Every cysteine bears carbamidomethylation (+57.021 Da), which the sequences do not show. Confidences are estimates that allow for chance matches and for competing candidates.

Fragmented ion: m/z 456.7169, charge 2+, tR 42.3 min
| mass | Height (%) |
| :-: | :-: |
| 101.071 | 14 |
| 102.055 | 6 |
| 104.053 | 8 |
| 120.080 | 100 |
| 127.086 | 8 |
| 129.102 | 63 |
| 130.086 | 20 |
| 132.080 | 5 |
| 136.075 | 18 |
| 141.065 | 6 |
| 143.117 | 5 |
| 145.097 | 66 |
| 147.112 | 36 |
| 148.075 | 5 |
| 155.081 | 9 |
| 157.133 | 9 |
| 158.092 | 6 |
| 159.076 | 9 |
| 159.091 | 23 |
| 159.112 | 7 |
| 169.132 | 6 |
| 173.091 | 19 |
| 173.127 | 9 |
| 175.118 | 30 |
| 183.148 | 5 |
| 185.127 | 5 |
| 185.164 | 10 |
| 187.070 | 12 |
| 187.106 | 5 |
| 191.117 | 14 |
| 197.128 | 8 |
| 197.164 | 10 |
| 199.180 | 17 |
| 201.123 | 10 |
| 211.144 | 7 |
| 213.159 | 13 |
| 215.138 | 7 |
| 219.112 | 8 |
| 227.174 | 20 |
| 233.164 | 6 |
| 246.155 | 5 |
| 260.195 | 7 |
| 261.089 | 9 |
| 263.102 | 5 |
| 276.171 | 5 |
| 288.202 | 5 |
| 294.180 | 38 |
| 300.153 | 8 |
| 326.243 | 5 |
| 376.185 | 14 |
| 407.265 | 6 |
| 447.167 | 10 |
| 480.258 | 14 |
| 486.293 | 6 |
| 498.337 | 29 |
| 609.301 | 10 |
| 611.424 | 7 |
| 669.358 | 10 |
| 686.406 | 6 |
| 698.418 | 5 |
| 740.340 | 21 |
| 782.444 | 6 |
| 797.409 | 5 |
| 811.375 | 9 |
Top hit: TAMEWFK (almost certain, 99%)
PTMs: none
Calculated monoisotopic mass: 911.4211 Da
Precursor error: -2.1 ppm
Matched intensity: 52%
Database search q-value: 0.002
Residues whose order the peaks leave open: none
Marked peaks: E immonium (102.06); M immonium (104.05); F immonium (120.08); y1-H2O (129.10); y1-NH3 (130.09); a2 (145.10); y1 (147.11); b2-H2O (155.08); W immonium (159.09); b2 (173.09); ME internal (261.09); y2-H2O (276.17); y2 (294.18); MEW internal (447.17); y3 (480.26); y4 (609.30); y5 (740.34); y6 (811.38)

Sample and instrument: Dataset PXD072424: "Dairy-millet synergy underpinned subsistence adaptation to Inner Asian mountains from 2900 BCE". Experimental condition: organism: Homo sapiens; material: dental calculus; extract: EDTA demineralization, FASP tryptic digest. The protease here was trypsin. Recorded on Q Exactive HF.